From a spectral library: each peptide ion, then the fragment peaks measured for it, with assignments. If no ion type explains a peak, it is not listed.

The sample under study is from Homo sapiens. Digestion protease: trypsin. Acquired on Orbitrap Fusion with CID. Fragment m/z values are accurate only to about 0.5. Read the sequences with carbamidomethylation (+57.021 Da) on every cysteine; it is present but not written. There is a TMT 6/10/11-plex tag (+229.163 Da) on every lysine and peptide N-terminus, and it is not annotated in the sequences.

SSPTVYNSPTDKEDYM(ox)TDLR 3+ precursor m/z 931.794
288.2	32	y2
602.2	11	b4
701.3	12	b5
708.6	53	y9++
814.2	31	y6
815.4	14	y6 iso1
912.3	21	y7-NH3
990.4	100	b14++
1058.2	20	y8
1195.6	14	y18++
1239.3	11	y19++
1244.6	21	b18-H2O++
1253.3	66	b18++
1310.2	12	b19++
1378.5	28	b11
1379.5	21	b11 iso1
P(correct): 99%

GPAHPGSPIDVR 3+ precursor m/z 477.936
274.2	43	y2
334.7	2	y6-H2O++
373.9	2	b6++
417.5	4	b7++
420.9	26	y8++
580.0	100	b10++
592.3	19	b4
599.4	3	y5
725.4	2	y7-H2O
840.5	5	y8
P(correct): 99%

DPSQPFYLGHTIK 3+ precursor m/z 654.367
345.3	24	b1
364.5	17	y4++
376.4	48	y1
377.5	18	y1 iso1
451.4	16	b6++
489.4	62	y2
532.9	21	b7++
590.6	100	y3
648.4	33	parent-H2O+++
657.3	19	b4
686.6	37	b10++
727.5	33	y4
728.4	17	y4 iso1
737.0	49	b11++
784.4	67	y5
785.6	18	y5 iso1
901.3	38	b6
P(correct): 99%

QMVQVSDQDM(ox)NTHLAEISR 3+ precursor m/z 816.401
375.2	23	y3
489.1	13	b2
575.3	56	y5
576.4	13	y5 iso1
588.3	23	b3
688.3	45	y6
689.3	16	y6 iso1
707.0	49	y12-H2O++ or y12-NH3++
716.0	100	y12++
798.1	76	b5-NH3
825.4	31	y7
866.2	15	y15++
880.3	31	b13++
902.3	16	b6
926.3	18	y8
936.8	36	b14++
1017.3	62	b7
1018.4	26	b7 iso1
P(correct): 99%